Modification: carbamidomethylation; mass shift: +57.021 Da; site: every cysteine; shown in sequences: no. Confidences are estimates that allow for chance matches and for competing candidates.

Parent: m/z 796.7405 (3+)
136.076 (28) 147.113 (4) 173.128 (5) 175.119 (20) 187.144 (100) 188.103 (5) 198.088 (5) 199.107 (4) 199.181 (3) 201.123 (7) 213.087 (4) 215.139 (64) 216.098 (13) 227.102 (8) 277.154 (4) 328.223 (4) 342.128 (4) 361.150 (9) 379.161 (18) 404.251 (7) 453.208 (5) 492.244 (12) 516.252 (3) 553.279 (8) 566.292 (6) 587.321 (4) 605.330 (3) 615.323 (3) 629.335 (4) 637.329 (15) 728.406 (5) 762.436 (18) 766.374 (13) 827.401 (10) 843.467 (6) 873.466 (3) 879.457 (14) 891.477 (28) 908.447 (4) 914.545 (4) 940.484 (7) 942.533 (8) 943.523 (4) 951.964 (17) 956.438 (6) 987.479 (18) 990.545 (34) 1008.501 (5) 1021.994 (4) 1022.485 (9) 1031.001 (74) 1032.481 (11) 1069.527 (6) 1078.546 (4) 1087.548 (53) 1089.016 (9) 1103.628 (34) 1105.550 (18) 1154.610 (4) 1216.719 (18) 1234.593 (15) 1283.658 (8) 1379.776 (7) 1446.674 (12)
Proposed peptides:
1. TLISASNRVPDEPELEALYDR	0.99
Elemental formula: C103H166N28O37
Intensity explained: 66%
Bonds covered: 16 of 20
Observed mass: 2387.200 Da
Annotation: 175.119 (y1) | 453.208 (y3) | 566.292 (y4) | 637.329 (y5) | 766.374 (y6) | 879.457 (y7) | 1008.501 (y8) | 1105.550 (y9) | 553.279 (y9(2+)) | 1234.593 (y10) | 1446.674 (y12) | 908.447 (y15(2+)) | 951.964 (y16(2+)) | 987.479 (y17(2+)) | 1031.001 (y18(2+)) | 1087.548 (y19(2+)) | 215.139 (b2) | 328.223 (b3) | 843.467 (b8) | 942.533 (b9) | 1154.610 (b11) | 1283.658 (b12) | 1021.994 (y18-H2O(2+)) | 1022.485 (y18-NH3(2+)) | 187.144 (a2) | 914.545 (a9) | 173.128 (IS-CO internal) | 199.107 (EP-CO internal) | 201.123 (IS internal) | 213.087 (PD internal) | 227.102 (EP internal) | 277.154 (LY internal) | 342.128 (PDE internal) | 136.076 (Imm-Y)

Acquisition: Experimental condition: organism: Metallosphaera javensis; material: whole cells; treatment: none (host monoculture). Digest: trypsin. Recorded with HCD fragmentation (instrument: Orbitrap Exploris 480).